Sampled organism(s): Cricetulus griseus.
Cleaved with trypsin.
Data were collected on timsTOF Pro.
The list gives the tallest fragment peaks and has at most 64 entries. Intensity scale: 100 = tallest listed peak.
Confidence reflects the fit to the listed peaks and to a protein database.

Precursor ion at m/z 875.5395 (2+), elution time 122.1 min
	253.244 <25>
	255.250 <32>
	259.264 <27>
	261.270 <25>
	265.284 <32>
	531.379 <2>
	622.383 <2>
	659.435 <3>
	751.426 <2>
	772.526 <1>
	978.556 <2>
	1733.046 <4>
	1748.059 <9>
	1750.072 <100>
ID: [+304.2071]-LIGAINIENGK[+304.2071]
Probability: 0.90
Mods: a TMTpro tag on the N-terminus and a TMTpro tag on K11
Elemental formula: C66[13C]14H138N16[15N]4O22
Precursor error: -0.1 ppm
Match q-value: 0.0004
Cleavage: one end was not made by the enzyme
Fragment annotation: prec 1750.072 | b4 659.435 | b2 531.379 | y3 622.383 | y4 751.426 | y6 978.556 | b5 772.526